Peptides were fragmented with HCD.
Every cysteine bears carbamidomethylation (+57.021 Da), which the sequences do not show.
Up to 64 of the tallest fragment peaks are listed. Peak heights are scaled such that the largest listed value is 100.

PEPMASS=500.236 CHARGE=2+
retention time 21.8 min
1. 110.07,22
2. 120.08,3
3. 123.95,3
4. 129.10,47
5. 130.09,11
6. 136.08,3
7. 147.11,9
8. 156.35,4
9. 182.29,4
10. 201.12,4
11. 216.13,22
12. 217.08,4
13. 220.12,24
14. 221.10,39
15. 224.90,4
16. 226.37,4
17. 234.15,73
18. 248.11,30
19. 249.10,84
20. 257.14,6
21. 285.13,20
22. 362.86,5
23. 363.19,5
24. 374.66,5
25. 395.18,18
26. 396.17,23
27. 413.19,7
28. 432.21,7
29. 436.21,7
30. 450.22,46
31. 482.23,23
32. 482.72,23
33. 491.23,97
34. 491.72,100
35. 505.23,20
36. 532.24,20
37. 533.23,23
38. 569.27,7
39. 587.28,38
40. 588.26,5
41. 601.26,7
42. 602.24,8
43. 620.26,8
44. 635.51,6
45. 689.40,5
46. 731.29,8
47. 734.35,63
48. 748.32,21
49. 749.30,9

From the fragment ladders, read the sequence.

The precursor ion at m/z 500.236 carries charge 2+, so its neutral mass is 998.457 Da.

y series, read from the C-terminus, starting from water plus a proton (19.018):
y1 147.11: +128.09 = K
y2 234.15: +87.04 = S
y3 363.19: +129.04 = E
y4 450.22: +87.03 = S
y5 587.28: +137.06 = H
y6 734.35: +147.07 = F
MH+ exceeds the last y ion by 265.11, corresponding to a gap (could be H + Q, in either order)

Partial sequence: [gap 265.11]FHSESK.

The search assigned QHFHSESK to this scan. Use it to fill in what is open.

265.11: QH, 265.117 by calculation
Its calculated mass is 998.457 Da, and the precursor gives 998.457.

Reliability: 0.99
Peak identities: 110.07 imm(H); 120.08 imm(F); 129.10 y1-H2O; 130.09 y1-NH3; 147.11 y1; 216.13 y2-H2O; 217.08 SE internal; 234.15 y2; 248.11 b2-H2O; 249.10 b2-NH3; 285.13 y5-H2O 2+; 363.19 y3; 374.66 b6-H2O 2+; 395.18 b3-H2O; 396.17 b3-NH3; 413.19 b3; 432.21 y4-H2O; 436.21 y7 2+; 450.22 y4; 491.23 prec-H2O 2+; 491.72 prec-NH3 2+; 532.24 b4-H2O; 533.23 b4-NH3; 569.27 y5-H2O; 587.28 y5; 620.26 b5-NH3; 734.35 y6; 748.32 b6-H2O; 749.30 b6-NH3